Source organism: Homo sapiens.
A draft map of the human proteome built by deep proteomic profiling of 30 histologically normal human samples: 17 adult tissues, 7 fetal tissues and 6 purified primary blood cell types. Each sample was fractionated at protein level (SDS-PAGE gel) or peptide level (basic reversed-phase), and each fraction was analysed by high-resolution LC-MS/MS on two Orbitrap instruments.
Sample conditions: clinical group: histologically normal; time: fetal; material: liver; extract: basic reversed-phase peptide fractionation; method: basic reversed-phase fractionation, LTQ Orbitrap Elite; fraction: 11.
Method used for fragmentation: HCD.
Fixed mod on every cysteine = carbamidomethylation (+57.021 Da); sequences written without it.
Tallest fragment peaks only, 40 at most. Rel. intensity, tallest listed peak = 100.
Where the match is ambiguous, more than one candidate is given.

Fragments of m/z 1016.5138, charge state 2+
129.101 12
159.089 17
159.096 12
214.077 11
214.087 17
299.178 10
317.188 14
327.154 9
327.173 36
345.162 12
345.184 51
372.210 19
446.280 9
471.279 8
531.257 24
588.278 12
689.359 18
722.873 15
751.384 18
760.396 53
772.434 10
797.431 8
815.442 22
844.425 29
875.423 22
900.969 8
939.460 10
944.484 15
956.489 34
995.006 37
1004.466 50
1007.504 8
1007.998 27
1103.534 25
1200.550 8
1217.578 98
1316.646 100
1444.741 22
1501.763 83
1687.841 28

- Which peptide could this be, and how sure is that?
  [Carbamyl]-TSLWGKVNVEDAGGETLGR
Probability correct: 99%
Other possibilities: none found

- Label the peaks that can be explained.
  531.257 (b4+), 588.278 (b5+), 689.359 (y7+), 722.873 (y14++), 751.384 (y15++), 760.396 (y8+), 797.431 (b7-H2O+), 815.442 (b7+), 844.425 (y16++), 875.423 (y9+), 900.969 (y17++), 944.484 (y18++), 1004.466 (y10+), 1007.504 (p-H2O++), 1007.998 (p-NH3++), 1103.534 (y11+), 1200.550 (y12-NH3+), 1217.578 (y12+), 1316.646 (y13+), 1444.741 (y14+), 1501.763 (y15+), 1687.841 (y16+)

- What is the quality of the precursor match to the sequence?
  theoretical_mz=1016.5083; error=+5.4 ppm.

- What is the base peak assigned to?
  The ion y13+ accounts for m/z 1316.646: the last 13 residues (VNVEDAGGETLGR), charge 1+.

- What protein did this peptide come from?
  Hemoglobin subunit gamma-2 (HBG2, P69892), residues 13 to 31; number of other genes with the same peptide: 1.

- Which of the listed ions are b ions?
  b4, b5 and b7.